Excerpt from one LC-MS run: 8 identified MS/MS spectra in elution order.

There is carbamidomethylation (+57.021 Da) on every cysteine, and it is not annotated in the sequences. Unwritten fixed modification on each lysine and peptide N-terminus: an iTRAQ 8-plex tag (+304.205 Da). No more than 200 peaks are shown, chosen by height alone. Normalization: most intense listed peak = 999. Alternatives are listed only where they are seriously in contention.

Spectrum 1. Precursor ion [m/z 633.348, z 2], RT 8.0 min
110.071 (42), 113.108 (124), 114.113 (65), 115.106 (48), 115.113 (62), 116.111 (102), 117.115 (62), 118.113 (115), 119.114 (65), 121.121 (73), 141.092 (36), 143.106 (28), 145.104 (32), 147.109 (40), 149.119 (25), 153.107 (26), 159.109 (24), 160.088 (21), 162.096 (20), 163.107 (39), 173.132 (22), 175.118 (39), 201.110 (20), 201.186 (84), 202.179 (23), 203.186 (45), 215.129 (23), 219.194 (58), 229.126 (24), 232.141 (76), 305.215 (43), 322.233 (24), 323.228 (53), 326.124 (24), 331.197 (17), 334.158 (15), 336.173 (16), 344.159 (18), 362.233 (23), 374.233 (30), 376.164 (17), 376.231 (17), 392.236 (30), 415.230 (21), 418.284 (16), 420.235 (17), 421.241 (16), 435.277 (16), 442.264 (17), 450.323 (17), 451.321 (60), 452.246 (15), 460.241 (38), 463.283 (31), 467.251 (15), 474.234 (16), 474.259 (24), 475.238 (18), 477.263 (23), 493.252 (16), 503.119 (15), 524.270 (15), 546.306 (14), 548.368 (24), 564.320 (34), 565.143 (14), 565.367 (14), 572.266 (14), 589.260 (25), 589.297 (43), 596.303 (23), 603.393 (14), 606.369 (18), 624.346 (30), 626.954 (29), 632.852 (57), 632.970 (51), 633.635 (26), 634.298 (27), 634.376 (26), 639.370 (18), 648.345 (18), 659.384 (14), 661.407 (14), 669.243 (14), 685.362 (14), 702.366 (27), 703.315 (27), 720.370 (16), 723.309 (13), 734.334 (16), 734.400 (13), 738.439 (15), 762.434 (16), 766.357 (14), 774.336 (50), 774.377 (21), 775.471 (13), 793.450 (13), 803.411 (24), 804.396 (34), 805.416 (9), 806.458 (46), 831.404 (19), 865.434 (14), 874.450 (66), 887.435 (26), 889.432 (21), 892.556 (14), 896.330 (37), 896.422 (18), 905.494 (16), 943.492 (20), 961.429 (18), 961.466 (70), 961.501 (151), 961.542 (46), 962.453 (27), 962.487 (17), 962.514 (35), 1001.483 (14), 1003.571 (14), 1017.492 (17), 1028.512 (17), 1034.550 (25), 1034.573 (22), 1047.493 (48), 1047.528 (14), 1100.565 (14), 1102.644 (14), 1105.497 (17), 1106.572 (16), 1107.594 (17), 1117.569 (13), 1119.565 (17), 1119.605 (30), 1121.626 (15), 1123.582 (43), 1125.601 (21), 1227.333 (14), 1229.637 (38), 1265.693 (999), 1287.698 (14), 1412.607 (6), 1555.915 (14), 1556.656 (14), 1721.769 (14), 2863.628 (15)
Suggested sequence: SATIEVEGR
How sure: probable
Peak assignments:
m/z 113.108: reporter ion
m/z 114.113: reporter ion
m/z 115.106: reporter ion
m/z 115.113: reporter ion
m/z 116.111: reporter ion
m/z 117.115: reporter ion
m/z 118.113: reporter ion
m/z 119.114: reporter ion
m/z 121.121: reporter ion
m/z 175.118: y1
m/z 232.141: y2
m/z 344.159: y3-NH3
m/z 463.283: b2
m/z 564.320: b3
m/z 572.266: y5-NH3
m/z 589.297: y5
m/z 624.346: parent-H2O++
m/z 685.362: y6-NH3
m/z 702.366: y6
m/z 803.411: y7
m/z 806.458: b5
m/z 874.450: y8
m/z 1034.573: b7
m/z 1265.693: parent

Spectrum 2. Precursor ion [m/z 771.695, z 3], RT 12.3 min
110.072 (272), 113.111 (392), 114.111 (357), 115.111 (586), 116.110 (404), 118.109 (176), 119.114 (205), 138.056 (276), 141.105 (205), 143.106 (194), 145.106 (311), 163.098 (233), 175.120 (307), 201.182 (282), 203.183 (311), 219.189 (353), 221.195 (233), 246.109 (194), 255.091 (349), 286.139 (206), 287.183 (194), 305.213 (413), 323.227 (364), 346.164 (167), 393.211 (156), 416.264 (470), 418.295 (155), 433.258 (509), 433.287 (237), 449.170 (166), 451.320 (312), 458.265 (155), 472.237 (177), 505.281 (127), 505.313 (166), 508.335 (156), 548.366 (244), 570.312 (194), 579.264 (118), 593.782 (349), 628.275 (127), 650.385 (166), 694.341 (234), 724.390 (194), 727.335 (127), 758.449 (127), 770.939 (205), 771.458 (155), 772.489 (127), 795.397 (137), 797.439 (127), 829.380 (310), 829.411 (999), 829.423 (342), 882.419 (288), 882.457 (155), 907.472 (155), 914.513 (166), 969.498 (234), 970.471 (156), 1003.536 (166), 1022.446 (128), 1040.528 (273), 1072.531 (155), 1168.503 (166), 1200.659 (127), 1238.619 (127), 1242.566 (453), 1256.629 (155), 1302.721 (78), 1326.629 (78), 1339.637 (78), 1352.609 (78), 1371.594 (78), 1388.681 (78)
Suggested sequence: QHSGDIEDSASSTYDLQR
How sure: secure
Peak assignments:
m/z 110.072: Imm-H
m/z 113.111: reporter ion
m/z 114.111: reporter ion
m/z 115.111: reporter ion
m/z 116.110: reporter ion
m/z 118.109: reporter ion
m/z 119.114: reporter ion
m/z 175.120: y1
m/z 246.109: internal-SAS
m/z 286.139: internal-GDI
m/z 305.213: cleaved tag
m/z 416.264: y3
m/z 593.782: b8++
m/z 694.341: y5
m/z 795.397: y6
m/z 829.411: b5
m/z 882.419: y7
m/z 1242.566: y11
m/z 1326.629: b10-H2O
m/z 1371.594: y12

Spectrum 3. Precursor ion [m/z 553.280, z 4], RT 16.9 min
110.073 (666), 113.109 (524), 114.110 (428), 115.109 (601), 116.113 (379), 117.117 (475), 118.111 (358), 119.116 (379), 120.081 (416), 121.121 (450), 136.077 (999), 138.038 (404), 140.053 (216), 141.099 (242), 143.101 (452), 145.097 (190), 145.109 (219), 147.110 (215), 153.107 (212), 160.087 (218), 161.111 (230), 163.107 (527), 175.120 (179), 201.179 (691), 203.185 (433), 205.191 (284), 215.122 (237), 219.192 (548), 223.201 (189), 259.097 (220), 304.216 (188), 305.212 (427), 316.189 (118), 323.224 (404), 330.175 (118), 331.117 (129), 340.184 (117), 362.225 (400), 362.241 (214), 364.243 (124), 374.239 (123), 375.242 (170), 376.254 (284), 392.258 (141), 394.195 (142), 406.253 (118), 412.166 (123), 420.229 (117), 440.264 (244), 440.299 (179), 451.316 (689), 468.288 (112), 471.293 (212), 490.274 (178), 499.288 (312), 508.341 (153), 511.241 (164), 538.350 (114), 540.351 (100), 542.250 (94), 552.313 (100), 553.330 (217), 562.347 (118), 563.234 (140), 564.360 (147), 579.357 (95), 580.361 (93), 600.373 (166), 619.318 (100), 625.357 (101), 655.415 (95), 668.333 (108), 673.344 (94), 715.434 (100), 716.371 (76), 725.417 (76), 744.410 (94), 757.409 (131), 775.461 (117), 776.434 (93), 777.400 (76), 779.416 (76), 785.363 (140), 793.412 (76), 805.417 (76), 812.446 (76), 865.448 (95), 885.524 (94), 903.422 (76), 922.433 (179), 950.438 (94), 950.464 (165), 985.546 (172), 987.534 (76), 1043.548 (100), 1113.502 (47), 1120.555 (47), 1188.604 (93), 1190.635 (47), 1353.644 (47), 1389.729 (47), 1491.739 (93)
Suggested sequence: AHCNYAVNSYFQK
How sure: secure
Peak assignments:
m/z 110.073: Imm-H
m/z 113.109: reporter ion
m/z 114.110: reporter ion
m/z 115.109: reporter ion
m/z 116.113: reporter ion
m/z 117.117: reporter ion
m/z 118.111: reporter ion
m/z 119.116: reporter ion
m/z 121.121: reporter ion
m/z 136.077: Imm-Y
m/z 305.212: cleaved tag
m/z 376.254: b1
m/z 394.195: b4++
m/z 451.316: y1
m/z 511.241: b6++
m/z 562.347: y2-NH3
m/z 673.344: b3
m/z 950.438: b5
m/z 1120.555: b7

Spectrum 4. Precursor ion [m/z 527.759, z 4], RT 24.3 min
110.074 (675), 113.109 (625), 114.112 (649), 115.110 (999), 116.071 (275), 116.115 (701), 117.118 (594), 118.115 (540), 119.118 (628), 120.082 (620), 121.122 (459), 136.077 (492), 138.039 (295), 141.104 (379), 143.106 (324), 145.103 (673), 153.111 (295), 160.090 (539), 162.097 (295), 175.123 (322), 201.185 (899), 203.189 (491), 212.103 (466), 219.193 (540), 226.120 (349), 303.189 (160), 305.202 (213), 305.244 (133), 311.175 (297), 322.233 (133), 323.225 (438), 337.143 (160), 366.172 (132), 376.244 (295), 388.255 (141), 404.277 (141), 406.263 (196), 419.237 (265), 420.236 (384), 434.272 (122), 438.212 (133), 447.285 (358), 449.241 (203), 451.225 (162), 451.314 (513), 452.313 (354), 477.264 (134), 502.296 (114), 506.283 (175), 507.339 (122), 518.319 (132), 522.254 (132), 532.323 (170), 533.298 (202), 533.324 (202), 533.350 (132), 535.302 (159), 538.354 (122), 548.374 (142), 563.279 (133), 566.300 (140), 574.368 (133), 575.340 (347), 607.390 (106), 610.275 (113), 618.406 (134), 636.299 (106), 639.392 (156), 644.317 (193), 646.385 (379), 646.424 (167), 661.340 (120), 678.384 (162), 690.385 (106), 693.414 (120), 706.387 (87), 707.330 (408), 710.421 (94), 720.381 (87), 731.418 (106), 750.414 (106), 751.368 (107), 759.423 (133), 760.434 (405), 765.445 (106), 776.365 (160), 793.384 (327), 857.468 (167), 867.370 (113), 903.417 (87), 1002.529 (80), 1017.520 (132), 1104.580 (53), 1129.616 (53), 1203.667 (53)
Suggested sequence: AAAGAPNVLGDCPFCQR
How sure: probable
Protein match: Glutathione S-transferase (Ahy_B09g099553, A0A444XU46)
Peak assignments:
m/z 113.109: reporter ion
m/z 114.112: reporter ion
m/z 115.110: reporter ion
m/z 116.115: reporter ion
m/z 117.118: reporter ion
m/z 118.115: reporter ion
m/z 119.118: reporter ion
m/z 121.122: reporter ion
m/z 376.244: b1
m/z 447.285: b2
m/z 518.319: b3
m/z 575.340: b4
m/z 610.275: y4
m/z 646.385: b5
m/z 707.330: y5
m/z 857.468: b7
m/z 867.370: y6

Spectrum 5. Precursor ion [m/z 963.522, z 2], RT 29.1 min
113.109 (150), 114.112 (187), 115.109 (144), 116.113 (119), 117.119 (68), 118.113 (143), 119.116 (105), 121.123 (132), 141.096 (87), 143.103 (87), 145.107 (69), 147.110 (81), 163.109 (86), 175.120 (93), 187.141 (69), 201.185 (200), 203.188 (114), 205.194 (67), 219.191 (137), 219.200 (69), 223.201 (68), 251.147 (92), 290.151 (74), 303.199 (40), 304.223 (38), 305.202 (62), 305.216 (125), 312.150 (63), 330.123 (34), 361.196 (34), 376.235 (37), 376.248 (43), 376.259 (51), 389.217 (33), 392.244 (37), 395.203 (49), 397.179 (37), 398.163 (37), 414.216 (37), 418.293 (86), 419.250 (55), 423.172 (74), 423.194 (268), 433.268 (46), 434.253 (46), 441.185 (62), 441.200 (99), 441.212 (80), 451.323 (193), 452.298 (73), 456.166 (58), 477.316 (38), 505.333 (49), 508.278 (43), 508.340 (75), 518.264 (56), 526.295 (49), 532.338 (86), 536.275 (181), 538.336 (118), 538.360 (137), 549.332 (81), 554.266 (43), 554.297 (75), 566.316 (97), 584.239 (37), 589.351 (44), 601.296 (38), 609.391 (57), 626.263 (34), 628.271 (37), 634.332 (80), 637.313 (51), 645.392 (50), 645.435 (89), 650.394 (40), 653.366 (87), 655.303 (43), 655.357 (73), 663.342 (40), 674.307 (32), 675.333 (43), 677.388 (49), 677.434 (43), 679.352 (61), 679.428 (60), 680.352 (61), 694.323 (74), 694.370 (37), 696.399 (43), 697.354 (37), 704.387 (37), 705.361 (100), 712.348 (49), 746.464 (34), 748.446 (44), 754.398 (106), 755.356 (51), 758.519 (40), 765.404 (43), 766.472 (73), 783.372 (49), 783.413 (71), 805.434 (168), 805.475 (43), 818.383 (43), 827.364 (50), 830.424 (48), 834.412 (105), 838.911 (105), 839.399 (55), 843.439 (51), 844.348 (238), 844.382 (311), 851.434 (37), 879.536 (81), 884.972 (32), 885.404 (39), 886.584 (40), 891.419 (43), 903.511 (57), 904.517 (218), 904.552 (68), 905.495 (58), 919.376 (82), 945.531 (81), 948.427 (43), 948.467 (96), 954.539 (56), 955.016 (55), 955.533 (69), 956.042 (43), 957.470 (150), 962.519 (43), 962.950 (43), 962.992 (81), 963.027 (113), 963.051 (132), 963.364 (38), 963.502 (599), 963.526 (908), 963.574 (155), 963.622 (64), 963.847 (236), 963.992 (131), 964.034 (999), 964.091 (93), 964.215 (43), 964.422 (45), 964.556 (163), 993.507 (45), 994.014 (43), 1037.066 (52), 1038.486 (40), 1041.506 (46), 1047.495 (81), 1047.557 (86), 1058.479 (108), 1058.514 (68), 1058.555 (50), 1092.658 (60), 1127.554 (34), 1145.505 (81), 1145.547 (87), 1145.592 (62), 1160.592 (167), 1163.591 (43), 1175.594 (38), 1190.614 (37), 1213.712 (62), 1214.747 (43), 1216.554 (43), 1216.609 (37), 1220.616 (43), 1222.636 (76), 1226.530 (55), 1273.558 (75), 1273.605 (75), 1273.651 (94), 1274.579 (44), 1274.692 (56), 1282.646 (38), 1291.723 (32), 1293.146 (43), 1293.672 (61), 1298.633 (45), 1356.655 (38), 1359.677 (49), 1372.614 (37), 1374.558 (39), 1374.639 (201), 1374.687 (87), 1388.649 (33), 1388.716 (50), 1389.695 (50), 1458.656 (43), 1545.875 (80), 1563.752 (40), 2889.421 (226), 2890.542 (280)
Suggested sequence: AEEAENVILDSK
How sure: probable
Peak assignments:
m/z 113.109: reporter ion
m/z 114.112: reporter ion
m/z 115.109: reporter ion
m/z 116.113: reporter ion
m/z 117.119: reporter ion
m/z 118.113: reporter ion
m/z 119.116: reporter ion
m/z 376.248: b1
m/z 451.323: y1
m/z 538.360: y2
m/z 634.332: b3
m/z 653.366: y3
m/z 705.361: b4
m/z 748.446: y4-H2O
m/z 766.472: y4
m/z 834.412: b5
m/z 879.536: y5
m/z 948.467: b6
m/z 954.539: parent-H2O++
m/z 955.016: parent-NH3++
m/z 963.526: parent++
m/z 1092.658: y7
m/z 1160.592: b8
m/z 1388.716: b10

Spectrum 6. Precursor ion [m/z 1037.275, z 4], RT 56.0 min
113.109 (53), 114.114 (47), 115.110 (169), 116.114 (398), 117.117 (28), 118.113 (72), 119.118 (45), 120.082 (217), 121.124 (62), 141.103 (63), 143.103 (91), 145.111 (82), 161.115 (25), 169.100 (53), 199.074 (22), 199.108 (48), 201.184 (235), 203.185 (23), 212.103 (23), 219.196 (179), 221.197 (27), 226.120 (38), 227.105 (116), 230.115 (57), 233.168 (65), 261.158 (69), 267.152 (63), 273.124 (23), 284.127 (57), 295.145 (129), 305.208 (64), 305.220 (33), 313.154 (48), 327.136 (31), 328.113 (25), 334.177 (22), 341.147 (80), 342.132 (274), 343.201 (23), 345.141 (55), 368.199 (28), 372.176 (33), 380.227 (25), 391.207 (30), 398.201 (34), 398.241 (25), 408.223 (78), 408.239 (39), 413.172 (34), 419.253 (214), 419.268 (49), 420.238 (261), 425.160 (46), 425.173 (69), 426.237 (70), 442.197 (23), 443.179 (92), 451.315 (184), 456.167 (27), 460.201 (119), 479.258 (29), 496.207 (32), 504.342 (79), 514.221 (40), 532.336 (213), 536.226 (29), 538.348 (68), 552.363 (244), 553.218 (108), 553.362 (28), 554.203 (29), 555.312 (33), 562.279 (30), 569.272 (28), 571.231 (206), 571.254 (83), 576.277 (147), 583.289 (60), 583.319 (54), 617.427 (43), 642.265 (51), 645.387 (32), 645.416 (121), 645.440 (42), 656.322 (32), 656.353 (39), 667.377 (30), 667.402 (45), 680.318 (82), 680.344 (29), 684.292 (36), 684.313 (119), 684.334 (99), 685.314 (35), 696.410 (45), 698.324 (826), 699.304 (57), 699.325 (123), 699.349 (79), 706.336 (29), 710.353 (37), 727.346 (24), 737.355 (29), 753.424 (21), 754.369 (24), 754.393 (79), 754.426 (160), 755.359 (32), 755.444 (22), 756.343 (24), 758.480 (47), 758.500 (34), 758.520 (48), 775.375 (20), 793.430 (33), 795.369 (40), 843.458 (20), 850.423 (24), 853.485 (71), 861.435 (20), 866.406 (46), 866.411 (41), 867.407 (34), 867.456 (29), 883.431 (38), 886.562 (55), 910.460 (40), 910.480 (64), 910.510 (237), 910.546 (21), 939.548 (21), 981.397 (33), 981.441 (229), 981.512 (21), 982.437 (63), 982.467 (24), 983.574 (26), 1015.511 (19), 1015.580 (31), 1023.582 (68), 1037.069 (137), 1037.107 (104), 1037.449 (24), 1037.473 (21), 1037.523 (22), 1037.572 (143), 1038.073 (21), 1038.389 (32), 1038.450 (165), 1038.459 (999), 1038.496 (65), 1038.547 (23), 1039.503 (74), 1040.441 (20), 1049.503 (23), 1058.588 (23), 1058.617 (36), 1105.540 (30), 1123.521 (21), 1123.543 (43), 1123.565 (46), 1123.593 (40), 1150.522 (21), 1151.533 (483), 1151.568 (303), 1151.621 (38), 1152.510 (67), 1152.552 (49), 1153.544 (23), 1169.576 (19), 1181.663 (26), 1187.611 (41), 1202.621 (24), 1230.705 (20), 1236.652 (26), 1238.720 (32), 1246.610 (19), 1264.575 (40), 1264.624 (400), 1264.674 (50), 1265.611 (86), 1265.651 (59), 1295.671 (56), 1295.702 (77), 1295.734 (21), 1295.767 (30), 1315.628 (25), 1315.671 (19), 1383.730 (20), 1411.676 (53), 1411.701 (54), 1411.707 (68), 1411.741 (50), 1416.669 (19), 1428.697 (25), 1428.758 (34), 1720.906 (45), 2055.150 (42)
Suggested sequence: DYDPADGIIFFIAPEDTQIPAGSIGGGTLGVSDTK
How sure: secure
Peak assignments:
m/z 113.109: reporter ion
m/z 114.114: reporter ion
m/z 115.110: reporter ion
m/z 116.114: reporter ion
m/z 117.117: reporter ion
m/z 118.113: reporter ion
m/z 119.118: reporter ion
m/z 305.208: cleaved tag
m/z 345.141: internal-DTQ
m/z 408.223: internal-IFF
m/z 420.238: b1
m/z 451.315: y1
m/z 552.363: y2
m/z 553.362: y2 M+1
m/z 555.312: a2
m/z 571.231: internal-PEDTQ
m/z 583.289: b2
m/z 667.402: y3
m/z 680.318: b3-H2O
m/z 684.313: internal-PEDTQI
m/z 685.314: internal-PEDTQI M+1
m/z 698.324: b3
m/z 699.325: b3 M+1
m/z 754.426: y4
m/z 795.369: b4
m/z 853.485: y5
m/z 866.411: b5
m/z 867.407: b5 M+1
m/z 910.510: y6
m/z 981.441: b6
m/z 982.437: b6 M+1
m/z 1023.582: y7
m/z 1123.543: a8
m/z 1151.568: b8
m/z 1181.663: y9
m/z 1202.621: y22++
m/z 1246.610: b9-H2O
m/z 1264.624: b9
m/z 1295.702: y11
m/z 1411.707: b10
m/z 1720.906: y16
Another precursor seems to contribute: NLILQGDATFSASK [z=2] - b2 532.336, y2 538.348, b3 645.416, y4 696.410, b4 758.500, b5 886.562, y9 1187.611, y10 1315.671, y11 1428.758

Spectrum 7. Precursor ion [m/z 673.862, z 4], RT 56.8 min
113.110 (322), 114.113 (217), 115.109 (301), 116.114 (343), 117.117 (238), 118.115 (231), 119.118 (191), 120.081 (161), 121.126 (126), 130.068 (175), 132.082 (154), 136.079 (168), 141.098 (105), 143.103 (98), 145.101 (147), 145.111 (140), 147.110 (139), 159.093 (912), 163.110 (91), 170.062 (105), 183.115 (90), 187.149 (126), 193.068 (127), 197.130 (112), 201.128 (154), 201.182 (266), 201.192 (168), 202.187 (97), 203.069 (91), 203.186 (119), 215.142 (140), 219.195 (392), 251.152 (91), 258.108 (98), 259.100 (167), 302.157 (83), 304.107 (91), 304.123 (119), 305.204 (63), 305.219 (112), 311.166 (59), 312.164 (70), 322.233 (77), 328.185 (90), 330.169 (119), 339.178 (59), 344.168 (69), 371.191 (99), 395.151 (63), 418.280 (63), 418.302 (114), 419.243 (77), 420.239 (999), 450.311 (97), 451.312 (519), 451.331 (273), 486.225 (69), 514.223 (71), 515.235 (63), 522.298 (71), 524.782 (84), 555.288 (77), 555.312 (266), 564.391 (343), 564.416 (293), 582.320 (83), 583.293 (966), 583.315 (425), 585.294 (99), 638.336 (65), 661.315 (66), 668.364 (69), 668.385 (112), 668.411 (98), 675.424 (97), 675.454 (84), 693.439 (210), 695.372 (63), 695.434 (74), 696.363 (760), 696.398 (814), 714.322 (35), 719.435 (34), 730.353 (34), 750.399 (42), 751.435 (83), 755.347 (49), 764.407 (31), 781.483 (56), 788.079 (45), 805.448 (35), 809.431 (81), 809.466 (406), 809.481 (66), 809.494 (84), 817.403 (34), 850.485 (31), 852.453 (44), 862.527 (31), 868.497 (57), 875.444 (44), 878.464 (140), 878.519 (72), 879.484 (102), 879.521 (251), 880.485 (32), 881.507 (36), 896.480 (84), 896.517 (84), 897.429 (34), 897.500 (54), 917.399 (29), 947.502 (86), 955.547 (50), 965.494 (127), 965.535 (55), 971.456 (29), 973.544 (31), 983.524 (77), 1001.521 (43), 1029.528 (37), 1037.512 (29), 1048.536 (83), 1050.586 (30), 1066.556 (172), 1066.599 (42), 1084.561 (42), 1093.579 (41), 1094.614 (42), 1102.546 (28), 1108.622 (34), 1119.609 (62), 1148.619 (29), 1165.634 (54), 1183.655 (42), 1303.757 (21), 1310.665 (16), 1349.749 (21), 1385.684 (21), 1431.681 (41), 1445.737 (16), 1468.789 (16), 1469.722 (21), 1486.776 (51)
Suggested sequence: DYLLSSTVSDTLDVWELK
How sure: secure
Peak assignments:
m/z 113.110: reporter ion
m/z 114.113: reporter ion
m/z 115.109: reporter ion
m/z 116.114: reporter ion
m/z 117.117: reporter ion
m/z 118.115: reporter ion
m/z 119.118: reporter ion
m/z 136.079: Imm-Y
m/z 159.093: Imm-W
m/z 328.185: internal-LDV
m/z 420.239: b1
m/z 451.312: y1
m/z 555.312: a2
m/z 564.391: y2
m/z 583.293: b2
m/z 668.385: a3
m/z 693.439: y3
m/z 696.398: b3
m/z 809.466: b4
m/z 879.521: y4
m/z 896.517: b5
m/z 965.535: b6-H2O
m/z 983.524: b6
m/z 1066.556: b7-H2O
m/z 1084.561: b7
m/z 1165.634: b8-H2O
m/z 1183.655: b8
m/z 1385.684: b10
m/z 1486.776: b11

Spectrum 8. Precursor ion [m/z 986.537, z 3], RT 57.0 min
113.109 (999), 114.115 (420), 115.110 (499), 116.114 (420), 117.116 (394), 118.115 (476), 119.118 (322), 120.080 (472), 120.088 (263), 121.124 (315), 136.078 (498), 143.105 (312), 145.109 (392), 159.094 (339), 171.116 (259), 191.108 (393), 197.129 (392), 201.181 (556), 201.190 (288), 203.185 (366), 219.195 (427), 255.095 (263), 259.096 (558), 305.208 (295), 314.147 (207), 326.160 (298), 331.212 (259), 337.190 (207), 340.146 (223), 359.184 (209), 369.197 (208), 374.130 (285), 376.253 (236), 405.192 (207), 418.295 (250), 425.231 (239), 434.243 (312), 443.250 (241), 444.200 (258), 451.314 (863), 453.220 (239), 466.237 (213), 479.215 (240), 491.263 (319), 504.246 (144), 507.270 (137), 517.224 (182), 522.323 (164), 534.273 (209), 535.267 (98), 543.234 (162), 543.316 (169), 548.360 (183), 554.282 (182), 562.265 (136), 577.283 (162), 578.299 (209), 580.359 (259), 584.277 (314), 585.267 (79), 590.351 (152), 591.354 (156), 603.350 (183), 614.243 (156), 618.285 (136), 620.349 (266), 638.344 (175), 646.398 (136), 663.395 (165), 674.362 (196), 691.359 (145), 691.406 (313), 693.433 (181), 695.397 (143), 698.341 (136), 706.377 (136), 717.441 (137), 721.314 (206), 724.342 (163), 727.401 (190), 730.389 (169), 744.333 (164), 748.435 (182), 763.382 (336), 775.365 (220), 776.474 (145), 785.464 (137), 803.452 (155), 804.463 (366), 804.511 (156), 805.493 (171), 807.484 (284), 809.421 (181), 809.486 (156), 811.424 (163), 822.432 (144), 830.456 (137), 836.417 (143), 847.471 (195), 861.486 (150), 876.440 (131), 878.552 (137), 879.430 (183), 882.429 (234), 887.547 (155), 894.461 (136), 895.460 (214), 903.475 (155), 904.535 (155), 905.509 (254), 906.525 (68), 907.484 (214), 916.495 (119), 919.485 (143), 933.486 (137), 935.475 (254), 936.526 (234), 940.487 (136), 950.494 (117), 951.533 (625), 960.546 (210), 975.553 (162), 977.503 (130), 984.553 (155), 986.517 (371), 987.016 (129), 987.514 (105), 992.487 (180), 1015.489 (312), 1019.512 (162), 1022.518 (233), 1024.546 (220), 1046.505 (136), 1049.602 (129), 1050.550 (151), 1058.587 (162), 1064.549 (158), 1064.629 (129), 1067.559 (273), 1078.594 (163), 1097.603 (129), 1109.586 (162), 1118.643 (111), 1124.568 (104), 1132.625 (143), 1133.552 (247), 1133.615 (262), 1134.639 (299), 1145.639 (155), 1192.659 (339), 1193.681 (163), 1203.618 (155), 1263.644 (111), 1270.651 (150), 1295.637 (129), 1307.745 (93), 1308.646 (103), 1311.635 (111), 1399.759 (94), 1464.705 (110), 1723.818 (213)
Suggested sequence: GESLLFLQPVEIDYLQDLEK
How sure: probable
Peak assignments:
m/z 113.109: reporter ion
m/z 114.115: reporter ion
m/z 115.110: reporter ion
m/z 116.114: reporter ion
m/z 117.116: reporter ion
m/z 118.115: reporter ion
m/z 119.118: reporter ion
m/z 136.078: Imm-Y
m/z 305.208: cleaved tag
m/z 451.314: y1
m/z 491.263: b2
m/z 578.299: b3
m/z 580.359: y2
m/z 663.395: a4
m/z 691.406: b4
m/z 693.433: y3
m/z 776.474: a5
m/z 804.463: b5
m/z 919.485: y5-NH3
m/z 936.526: y5
m/z 951.533: b6
m/z 1049.602: y6
m/z 1064.629: b7
m/z 1192.659: b8

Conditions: The sample was obtained from Arachis hypogaea. Experimental condition: run type: fraction series; material: shell; extract: high-pH reversed-phase peptide fraction; itraq channels: mixed treatment conditions. Digestion: trypsin. Instrument: TripleTOF 5600.